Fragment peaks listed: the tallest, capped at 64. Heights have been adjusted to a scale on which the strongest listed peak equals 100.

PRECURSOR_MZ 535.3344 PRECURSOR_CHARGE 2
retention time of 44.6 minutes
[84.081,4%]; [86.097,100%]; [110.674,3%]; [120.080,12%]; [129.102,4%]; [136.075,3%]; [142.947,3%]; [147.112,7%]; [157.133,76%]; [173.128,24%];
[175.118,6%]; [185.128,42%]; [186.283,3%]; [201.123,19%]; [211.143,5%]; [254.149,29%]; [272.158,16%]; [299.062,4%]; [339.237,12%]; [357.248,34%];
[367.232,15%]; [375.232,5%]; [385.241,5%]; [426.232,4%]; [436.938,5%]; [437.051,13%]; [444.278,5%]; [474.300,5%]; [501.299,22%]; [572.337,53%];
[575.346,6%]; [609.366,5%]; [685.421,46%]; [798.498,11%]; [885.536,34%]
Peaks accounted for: L/I immonium = 86.097 | a(2) = 157.133 | y(6) = 572.337 | y(7) = 685.421 | b(2) = 185.128 | y(3) = 357.248 | y(9) = 885.536 | b(3)-H2O = 254.149 | int(LS-CO) = 173.128 | y(5) = 501.299 | int(LS) = 201.123 | b(3) = 272.158 | b(4)-H2O = 367.232 | y(3)-H2O = 339.237 | y(8) = 798.498 | y(1) = 147.112 | b(4) = 385.241 | int(PL) = 211.143 | y(4) = 444.278 | K-NH3 immonium = 84.081 | y(1)-H2O = 129.102
Best hit: ALSLIAGSPLK
Confidence: 0.99
PTMs: none | Formula: C49H88N12O14 | Calculated monoisotopic mass: 1068.6543 Da | Error: -0.0 ppm | Backbone bonds with an ion: 8 of 10 | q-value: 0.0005 | Observed mass: 1068.654 Da | Order not fixed by the main ion series: A1-L2, P9-L10
Probable second peptide in the scan: KPGVNIASDFTVSLR/3 at m/z 535.30, with y(1) = 175.118 | y(3) = 375.232 | y(4) = 474.300 | y(5) = 575.346 | b(6) = 609.366

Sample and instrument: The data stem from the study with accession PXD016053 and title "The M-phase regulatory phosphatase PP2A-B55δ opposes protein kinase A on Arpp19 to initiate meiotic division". The sample was prepared from Xenopus laevis. The proteins were cleaved with trypsin. Data acquired on Q Exactive Plus.